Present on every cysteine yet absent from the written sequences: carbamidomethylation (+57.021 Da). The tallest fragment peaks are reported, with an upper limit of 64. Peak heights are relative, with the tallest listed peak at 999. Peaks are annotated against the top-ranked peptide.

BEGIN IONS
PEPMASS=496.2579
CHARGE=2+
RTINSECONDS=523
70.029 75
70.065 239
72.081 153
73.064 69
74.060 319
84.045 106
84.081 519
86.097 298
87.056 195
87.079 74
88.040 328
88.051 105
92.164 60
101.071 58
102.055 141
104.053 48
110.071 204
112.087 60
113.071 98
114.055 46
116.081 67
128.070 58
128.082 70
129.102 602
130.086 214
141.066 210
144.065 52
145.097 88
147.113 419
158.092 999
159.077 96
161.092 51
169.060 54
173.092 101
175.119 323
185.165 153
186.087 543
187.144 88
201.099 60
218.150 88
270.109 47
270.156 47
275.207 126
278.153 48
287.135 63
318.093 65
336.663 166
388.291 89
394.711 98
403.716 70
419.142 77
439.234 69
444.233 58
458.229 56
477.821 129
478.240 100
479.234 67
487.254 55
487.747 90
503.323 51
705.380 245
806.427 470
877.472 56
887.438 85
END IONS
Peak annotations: 147.11 -> y1 +K; 275.21 -> y2 +K; 388.29 -> y3 +I; 503.32 -> y4 +D; 705.38 -> y6 +SD; 806.43 -> y7 +T; 403.72 -> y7^2; 439.23 -> y8^2 +A; 186.09 -> b2 +NA; 287.14 -> b3 +T; 129.10 -> y1-H2O; 130.09 -> y1-NH3; 394.71 -> y7-H2O^2; 169.06 -> b2-NH3; 270.11 -> b3-NH3; 87.06 -> a1; 158.09 -> a2; 487.25 -> precursor-H2O^2; 487.75 -> precursor-NH3^2; 145.10 -> int. AT-CO; 173.09 -> int. AT; 318.09 -> int. SDD; 419.14 -> int. TSDD; 74.06 -> immonium T; 84.08 -> immonium K-NH3; 86.10 -> immonium L/I; 88.04 -> immonium D
Candidates:
1) NATSDDIKK (very strong, 99%)
Chemical formula: C40H70N12O17 | Calculated monoisotopic mass: 990.4982 Da | Explained intensity: 63% | Cleavages seen: 7 of 8 | Precursor neutral mass: 990.501 Da | Stretches of unproven order: S4-D5

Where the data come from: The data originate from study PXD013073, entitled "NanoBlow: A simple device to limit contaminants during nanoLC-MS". The sample material stems from Mus musculus. Sample conditions: material: brain tryptic digest; dose: 500 ng peptide injected. Digestion: trypsin. The instrument was Q Exactive, and the fragmentation method was HCD.